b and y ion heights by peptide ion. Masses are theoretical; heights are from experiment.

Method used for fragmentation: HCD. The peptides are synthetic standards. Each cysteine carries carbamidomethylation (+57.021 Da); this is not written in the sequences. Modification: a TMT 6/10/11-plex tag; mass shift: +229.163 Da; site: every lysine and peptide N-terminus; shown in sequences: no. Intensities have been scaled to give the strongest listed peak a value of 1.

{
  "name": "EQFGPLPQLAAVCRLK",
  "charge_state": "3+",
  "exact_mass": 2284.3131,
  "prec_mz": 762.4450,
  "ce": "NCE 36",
  "mz": [323.234, 359.213, 376.276, 487.271, 489.360, 523.821, 580.363, 634.340, 691.361, 692.918, 749.460, 797.987, 805.492, 826.498, 898.988, 900.032, 901.498, 904.560, 964.061, 975.597, 1046.634, 1126.609, 1159.718, 1287.777, 1384.830, 1497.914, 1651.988],
  "h": [0.04, 0.58, 0.38, 0.58, 0.19, 0.08, 0.08, 0.31, 0.73, 0.77, 0.04, 0.19, 0.12, 0.35, 0.08, 0.27, 1.00, 0.12, 0.15, 0.19, 0.27, 0.12, 0.12, 0.04, 0.38, 0.04, 0.04],
  "assignment": ["y3++", "b1", "y1", "b2", "y2", "y7++", "y8++", "b3", "b4", "y10++", "y11++", "y12++", "y4", "y13++", "b14++", "y14++", "b6", "y5", "y15++", "y6", "y7", "b8", "y8", "y9", "y10", "y11", "y13"]
}

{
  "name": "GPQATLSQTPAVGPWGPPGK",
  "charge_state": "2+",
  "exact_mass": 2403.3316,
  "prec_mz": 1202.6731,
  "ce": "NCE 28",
  "mz": [287.192, 376.276, 433.297, 512.303, 530.350, 583.340, 627.403, 684.424, 797.472, 870.503, 884.504, 967.556, 1012.562, 1024.578, 1059.581, 1113.610, 1123.646, 1281.700, 1291.736, 1380.768, 1392.784, 1437.790, 1520.842, 1607.874, 1720.922, 1777.943, 1822.006],
  "h": [0.05, 0.08, 0.05, 0.11, 0.11, 0.18, 1.00, 0.71, 0.34, 0.05, 0.18, 0.38, 0.31, 0.94, 0.07, 0.83, 0.21, 0.21, 0.75, 0.69, 0.21, 0.24, 0.05, 0.10, 0.11, 0.10, 0.04],
  "assignment": ["b1", "y1", "y2", "b3", "y3", "b4", "y4", "y5", "b6", "y6", "b7", "y7", "b8", "y8", "y19++", "b9", "y9", "b11", "y11", "b12", "y12", "b13", "y13", "y14", "b15", "b16", "y16"]
}

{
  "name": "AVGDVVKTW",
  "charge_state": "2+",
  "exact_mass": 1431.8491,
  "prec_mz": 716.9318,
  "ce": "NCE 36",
  "mz": [205.097, 301.207, 306.145, 400.276, 457.297, 564.363, 572.324, 614.887, 663.403, 671.393, 762.471, 770.461, 861.540, 976.567, 1033.588, 1132.656],
  "h": [0.06, 0.56, 0.04, 0.27, 0.06, 0.53, 1.00, 0.25, 0.43, 0.44, 0.25, 0.49, 0.44, 0.07, 0.37, 0.29],
  "assignment": ["y1", "b1", "y2", "b2", "b3", "b7++", "b4", "b8++", "y3", "b5", "y4", "b6", "y5", "y6", "y7", "y8"]
}

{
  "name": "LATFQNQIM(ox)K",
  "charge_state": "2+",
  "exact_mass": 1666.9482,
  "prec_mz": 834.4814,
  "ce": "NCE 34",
  "mz": [343.254, 376.276, 414.291, 515.339, 523.311, 636.395, 662.407, 764.454, 790.466, 878.497, 904.509, 1006.555, 1032.568, 1145.652, 1153.624, 1254.671, 1292.687, 1325.708],
  "h": [1.00, 0.98, 0.74, 0.59, 0.20, 0.10, 0.38, 0.07, 0.45, 0.12, 0.27, 0.07, 0.35, 0.27, 0.04, 0.05, 0.07, 0.07],
  "assignment": ["b1", "y1", "b2", "b3", "y2", "y3", "b4", "y4", "b5", "y5", "b6", "y6", "b7", "b8", "y7", "y8", "b9", "y9"]
}

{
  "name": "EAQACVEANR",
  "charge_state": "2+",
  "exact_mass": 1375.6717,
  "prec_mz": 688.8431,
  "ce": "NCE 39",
  "mz": [175.119, 289.162, 359.213, 360.199, 430.250, 489.242, 509.740, 558.308, 588.310, 629.346, 748.341, 789.376, 819.378, 888.445, 947.436, 1017.487, 1018.473, 1088.524, 1202.567],
  "h": [0.87, 0.11, 1.00, 0.99, 0.43, 0.14, 0.02, 0.55, 0.10, 0.47, 0.15, 0.54, 0.23, 0.22, 0.16, 0.30, 0.52, 0.08, 0.12],
  "assignment": ["y1", "y2", "b1", "y3", "b2", "y4", "y9++", "b3", "y5", "b4", "y6", "b5", "y7", "b6", "y8", "b7", "y9", "b8", "b9"]
}

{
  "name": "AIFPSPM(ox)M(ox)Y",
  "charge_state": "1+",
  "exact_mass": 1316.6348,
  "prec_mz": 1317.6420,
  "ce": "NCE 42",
  "mz": [182.081, 301.207, 329.117, 414.291, 476.152, 561.360, 573.205, 658.413, 745.445],
  "h": [0.02, 1.00, 0.04, 0.68, 0.01, 0.32, 0.02, 0.02, 0.04],
  "assignment": ["y1", "b1", "y2", "b2", "y3", "b3", "y4", "b4", "b5"]
}

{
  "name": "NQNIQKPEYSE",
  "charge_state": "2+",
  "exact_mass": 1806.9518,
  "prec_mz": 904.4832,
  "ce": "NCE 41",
  "mz": [148.060, 235.092, 344.213, 398.156, 472.272, 586.315, 592.861, 624.251, 641.388, 699.399, 705.909, 787.441, 827.457, 830.957, 981.509, 1109.568, 1184.715, 1222.652, 1336.695],
  "h": [0.02, 0.08, 0.55, 0.04, 0.42, 1.00, 0.25, 0.08, 0.02, 0.48, 0.15, 0.02, 0.57, 0.01, 0.15, 0.04, 0.01, 0.02, 0.01],
  "assignment": ["y1", "y2", "b1", "y3", "b2", "b3", "b6++", "y5", "b7++", "b4", "b8++", "b9++", "b5", "b10++", "y6", "y7", "b6", "y8", "y9"]
}